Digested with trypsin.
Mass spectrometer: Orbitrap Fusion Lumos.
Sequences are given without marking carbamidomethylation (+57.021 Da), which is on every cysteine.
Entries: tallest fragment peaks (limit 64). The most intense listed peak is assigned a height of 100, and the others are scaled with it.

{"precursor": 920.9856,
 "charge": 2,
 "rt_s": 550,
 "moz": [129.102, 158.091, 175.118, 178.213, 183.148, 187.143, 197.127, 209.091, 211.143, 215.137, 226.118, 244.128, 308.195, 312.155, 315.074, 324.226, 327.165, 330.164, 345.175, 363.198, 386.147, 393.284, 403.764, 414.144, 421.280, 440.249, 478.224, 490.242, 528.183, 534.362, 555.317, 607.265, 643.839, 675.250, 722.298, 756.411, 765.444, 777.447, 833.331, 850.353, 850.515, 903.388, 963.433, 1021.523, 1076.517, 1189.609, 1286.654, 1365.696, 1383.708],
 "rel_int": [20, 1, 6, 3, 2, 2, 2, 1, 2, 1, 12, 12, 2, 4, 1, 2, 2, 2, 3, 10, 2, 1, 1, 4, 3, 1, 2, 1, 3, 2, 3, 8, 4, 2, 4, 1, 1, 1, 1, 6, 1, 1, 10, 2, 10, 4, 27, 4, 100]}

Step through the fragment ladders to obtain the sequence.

The precursor ion (m/z 920.9856, charge 2+) has a neutral mass of 1839.957 Da.

y ions: C-terminus first, starting mass water plus a proton (19.018):
y1 175.118: +156.100 = R
y3 363.198: +188.080 = a gap that fits G + M, or S + T (order open)
y4 478.224: +115.026 = D
y5 607.265: +129.041 = E
y6 722.298: +115.033 = D
y7 850.353: +128.055 = Q
y8 963.433: +113.080 = L/I
y9 1076.517: +113.084 = L/I
y10 1189.609: +113.092 = L/I
y11 1286.654: +97.045 = P
y12 1383.708: +97.054 = P
Delta mass, final y ion to intact peptide (MH+): 457.26 = a gap of unknown composition

b ladder from the N-terminus, baseline proton = 1.007:
b2 215.137: +214.130 = a gap that fits L/I + T (order open)
b3 330.164: +115.027 = D
b5 555.317: +225.153 = a gap that fits K + P (order open)
b7 765.444: +210.127 = a gap that fits L/I + P (order open)

From b 330.164, y 1383.708 and the neutral mass: 128.10 = K

Reading, N- to C-terminus: [214.130]DKPPLLLQDED[188.080]R (unresolved stretches are given as masses). L = Leu or Ile.

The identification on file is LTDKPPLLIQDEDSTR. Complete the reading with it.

214.130: LT, 214.132 by calculation
188.080: ST, 188.080 by calculation
Its calculated mass is 1839.958 Da, and the precursor gives 1839.957.

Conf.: 99%
What each peak is: 158.091 y1-NH3; 175.118 y1; 183.148 internal-PL-CO; 187.143 a2; 197.127 b2-H2O; 211.143 internal-PL; 215.137 b2; 244.128 internal-DK; 308.195 internal-PPL; 312.155 b3-H2O; 324.226 internal-PLL; 327.165 internal-TDK-H2O; 330.164 b3; 345.175 internal-TDK; 363.198 y3; 421.280 internal-PPLL; 440.249 b4-H2O; 478.224 y4; 534.362 internal-PPLLI; 555.317 b5; 607.265 y5; 643.839 y11^2+; 722.298 y6; 756.411 y13^2+; 765.444 b7; 833.331 y7-NH3; 850.353 y7; 963.433 y8; 1076.517 y9; 1189.609 y10; 1286.654 y11; 1365.696 y12-H2O; 1383.708 y12